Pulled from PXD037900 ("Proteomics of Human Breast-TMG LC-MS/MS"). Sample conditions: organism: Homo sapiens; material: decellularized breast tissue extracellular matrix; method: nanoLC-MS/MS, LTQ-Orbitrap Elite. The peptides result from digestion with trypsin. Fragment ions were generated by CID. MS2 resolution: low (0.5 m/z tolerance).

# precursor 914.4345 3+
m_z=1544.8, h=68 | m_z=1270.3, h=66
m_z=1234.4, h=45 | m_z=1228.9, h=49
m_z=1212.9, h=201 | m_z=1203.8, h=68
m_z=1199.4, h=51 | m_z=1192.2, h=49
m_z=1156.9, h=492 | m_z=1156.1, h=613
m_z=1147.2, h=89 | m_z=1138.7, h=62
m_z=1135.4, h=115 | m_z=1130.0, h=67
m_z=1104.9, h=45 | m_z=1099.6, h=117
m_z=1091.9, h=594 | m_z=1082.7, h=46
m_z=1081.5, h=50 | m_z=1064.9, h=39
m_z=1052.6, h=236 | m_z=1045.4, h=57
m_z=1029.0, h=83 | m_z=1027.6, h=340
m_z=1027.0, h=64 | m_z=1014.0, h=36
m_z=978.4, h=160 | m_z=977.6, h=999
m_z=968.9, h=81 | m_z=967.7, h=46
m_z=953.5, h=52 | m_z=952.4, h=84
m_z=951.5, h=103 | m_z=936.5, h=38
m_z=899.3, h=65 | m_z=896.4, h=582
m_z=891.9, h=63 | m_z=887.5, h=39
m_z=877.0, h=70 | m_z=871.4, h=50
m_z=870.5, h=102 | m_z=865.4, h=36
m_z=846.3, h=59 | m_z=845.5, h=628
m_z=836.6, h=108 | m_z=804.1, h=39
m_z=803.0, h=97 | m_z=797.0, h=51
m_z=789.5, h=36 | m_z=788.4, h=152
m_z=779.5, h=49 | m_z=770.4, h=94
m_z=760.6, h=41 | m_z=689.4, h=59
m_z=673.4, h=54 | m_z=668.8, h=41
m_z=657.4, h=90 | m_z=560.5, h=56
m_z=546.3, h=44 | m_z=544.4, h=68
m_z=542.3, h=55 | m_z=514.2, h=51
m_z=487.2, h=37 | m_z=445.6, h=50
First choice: DSDIEEVYTPFGHSDYQTIVANIK
Estimated confidence: confident
Calculated monoisotopic mass: 2740.2868 Da; Precursor error: -1.9 ppm; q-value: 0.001; Observed mass: 2740.282 Da
Ions assigned:
m/z 542.3: b5-H2O
m/z 544.4: y5
m/z 657.4: y6
m/z 689.4: b6
m/z 770.4: b7-H2O
m/z 788.4: b7
m/z 797.0: y14²⁺
m/z 803.0: y21-H2O³⁺
m/z 836.6: y15-H2O²⁺
m/z 845.5: y15²⁺
m/z 896.4: y16²⁺
m/z 951.5: b8
m/z 968.9: y17-H2O²⁺ or y17-NH3²⁺
m/z 977.6: y17²⁺
m/z 1027.0: y18²⁺
m/z 1052.6: b9
m/z 1091.9: y19²⁺
m/z 1099.6: b19²⁺
m/z 1147.2: y20-H2O²⁺
m/z 1156.1: y20²⁺
m/z 1212.9: y21²⁺
m/z 1270.3: y22²⁺